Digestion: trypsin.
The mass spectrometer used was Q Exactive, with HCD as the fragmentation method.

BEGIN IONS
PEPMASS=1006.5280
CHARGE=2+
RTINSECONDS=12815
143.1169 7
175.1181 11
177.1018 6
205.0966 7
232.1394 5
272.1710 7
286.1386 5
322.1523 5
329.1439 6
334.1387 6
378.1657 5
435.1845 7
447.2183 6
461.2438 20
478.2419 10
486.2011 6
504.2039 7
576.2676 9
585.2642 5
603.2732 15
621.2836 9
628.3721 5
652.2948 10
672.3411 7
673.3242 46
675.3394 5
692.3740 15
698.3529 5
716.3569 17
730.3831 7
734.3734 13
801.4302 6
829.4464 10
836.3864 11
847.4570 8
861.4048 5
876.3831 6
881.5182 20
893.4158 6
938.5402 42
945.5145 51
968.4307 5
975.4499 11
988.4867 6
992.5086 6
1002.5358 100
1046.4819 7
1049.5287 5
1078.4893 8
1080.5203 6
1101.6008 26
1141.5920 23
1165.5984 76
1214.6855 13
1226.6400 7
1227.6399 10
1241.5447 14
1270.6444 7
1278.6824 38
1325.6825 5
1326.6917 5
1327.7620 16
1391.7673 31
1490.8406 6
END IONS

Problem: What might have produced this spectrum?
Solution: GFETSVLLYGPGVTLGVM(+15.99)R [confident]

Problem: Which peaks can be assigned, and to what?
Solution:
y1	175.12
a2	177.10
b2	205.10
y2	322.15
b3	334.14
internal FET	378.17
b4	435.18
y4	478.24
b5-H2O	504.20
b6-H2O	603.27
b6	621.28
y6-CH4SO	628.37
y6	692.37
b7-H2O	716.36
b7	734.37
b8-H2O	829.45
b8	847.46
y9-CH4SO	881.52
y10-CH4SO	938.54
y9	945.51
b9-H2O	992.51
y10	1002.54
b10-H2O	1049.53
y11-CH4SO	1101.60
y11	1165.60
y12-CH4SO	1214.69
y12	1278.68
y13-CH4SO	1327.76
y13	1391.77
y14	1490.84

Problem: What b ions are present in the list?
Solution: b2, b3, b4, b6, b7 and b8.

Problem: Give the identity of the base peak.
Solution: m/z 1002.5358 is labelled y10, which refers to the last 10 residues (GPGVTLGVMR), charge 1+.